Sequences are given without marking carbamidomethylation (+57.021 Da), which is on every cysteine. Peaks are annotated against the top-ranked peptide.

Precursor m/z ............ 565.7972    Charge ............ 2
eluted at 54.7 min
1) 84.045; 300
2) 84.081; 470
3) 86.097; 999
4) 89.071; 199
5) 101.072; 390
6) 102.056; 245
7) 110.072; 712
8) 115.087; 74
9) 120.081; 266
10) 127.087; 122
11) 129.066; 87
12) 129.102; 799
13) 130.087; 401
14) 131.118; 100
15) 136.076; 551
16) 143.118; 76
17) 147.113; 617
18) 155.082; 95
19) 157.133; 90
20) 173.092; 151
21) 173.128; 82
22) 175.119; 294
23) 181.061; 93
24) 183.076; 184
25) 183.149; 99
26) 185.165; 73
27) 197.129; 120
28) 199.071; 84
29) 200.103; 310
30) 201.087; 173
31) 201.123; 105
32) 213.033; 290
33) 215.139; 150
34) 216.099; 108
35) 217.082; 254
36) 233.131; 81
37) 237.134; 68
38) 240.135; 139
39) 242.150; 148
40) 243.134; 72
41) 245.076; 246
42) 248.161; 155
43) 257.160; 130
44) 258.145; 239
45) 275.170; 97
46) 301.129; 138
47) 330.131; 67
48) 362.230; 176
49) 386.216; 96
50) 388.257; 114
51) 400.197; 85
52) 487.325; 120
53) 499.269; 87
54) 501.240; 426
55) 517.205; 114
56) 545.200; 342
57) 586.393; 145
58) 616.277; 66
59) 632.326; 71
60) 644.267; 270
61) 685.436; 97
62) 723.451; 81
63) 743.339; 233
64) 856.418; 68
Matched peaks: 147.11 -> y1 +K | 275.17 -> y2 +Q | 388.26 -> y3 +L | 487.33 -> y4 +V | 586.39 -> y5 +V | 723.45 -> y6 +H | 362.23 -> y6++ | 245.08 -> b2 +DE | 545.20 -> b4 +YH | 644.27 -> b5 +V | 743.34 -> b6 +V | 856.42 -> b7 +L | 129.10 -> y1-H2O | 130.09 -> y1-NH3 | 257.16 -> y2-H2O | 258.15 -> y2-NH3 | 217.08 -> a2 | 517.21 -> a4 | 616.28 -> a5 | 237.13 -> int. HV | 242.15 -> int. LQ | 301.13 -> int. YH | 400.20 -> int. YHV | 499.27 -> int. YHVV | 84.05 -> imm E-H2O | 84.08 -> imm K-NH3 | 86.10 -> imm L/I | 101.07 -> imm Q | 102.06 -> imm E | 110.07 -> imm H | 136.08 -> imm Y
Plausible peptides:
  DEYHVVLQK (99%)
Mods: none; Formula: C51H79N13O16; Calculated mass: 1129.5768 Da; Error: +2.7 ppm; Precursor neutral mass: 1129.580 Da; Stretches of unproven order: D1-E2

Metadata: The study's record names Caenorhabditis elegans and Homo sapiens. The digestion used trypsin. Acquisition: HCD on Q Exactive HF.